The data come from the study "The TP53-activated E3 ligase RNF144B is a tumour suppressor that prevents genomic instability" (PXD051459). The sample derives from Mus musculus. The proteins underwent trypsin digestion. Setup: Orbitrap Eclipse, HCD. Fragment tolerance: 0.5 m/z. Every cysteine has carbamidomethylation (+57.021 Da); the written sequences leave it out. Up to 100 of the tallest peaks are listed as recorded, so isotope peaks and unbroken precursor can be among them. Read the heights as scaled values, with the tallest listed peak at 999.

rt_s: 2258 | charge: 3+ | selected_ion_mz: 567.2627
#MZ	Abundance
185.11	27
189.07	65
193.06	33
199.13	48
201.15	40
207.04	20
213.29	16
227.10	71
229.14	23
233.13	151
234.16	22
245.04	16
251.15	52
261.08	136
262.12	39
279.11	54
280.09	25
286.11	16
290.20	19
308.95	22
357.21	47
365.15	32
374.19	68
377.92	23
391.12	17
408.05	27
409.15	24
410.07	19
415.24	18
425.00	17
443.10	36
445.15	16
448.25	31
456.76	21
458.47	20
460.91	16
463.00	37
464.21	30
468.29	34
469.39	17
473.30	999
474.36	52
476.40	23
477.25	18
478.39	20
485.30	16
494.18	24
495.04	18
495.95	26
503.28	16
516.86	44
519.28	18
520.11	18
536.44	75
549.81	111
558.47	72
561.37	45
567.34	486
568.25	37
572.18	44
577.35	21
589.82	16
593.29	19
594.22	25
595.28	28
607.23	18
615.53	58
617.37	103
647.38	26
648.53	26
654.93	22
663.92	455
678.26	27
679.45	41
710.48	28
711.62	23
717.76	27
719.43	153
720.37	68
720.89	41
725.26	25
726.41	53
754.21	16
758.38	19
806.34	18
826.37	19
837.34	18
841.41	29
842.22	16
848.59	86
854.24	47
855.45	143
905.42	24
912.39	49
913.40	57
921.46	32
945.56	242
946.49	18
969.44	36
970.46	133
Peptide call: PYLPMGEASHPEESR
Est. probability: 99%
Chemical formula: C73H110N20O25S
Precursor mass error: -0.5 ppm
Matched intensity: 34%
Taxon: Mus musculus
Precursor neutral mass: 1698.766 Da
Stretches of unproven order: P1-Y2, P4-M5, G6-E7, A8-S9, P11-R15
Peak identities: 617.37 y5+, 912.39 y8+, 549.81 y10++, 663.92 y12++, 261.08 b2+, 473.30 b9++, 233.13 a2+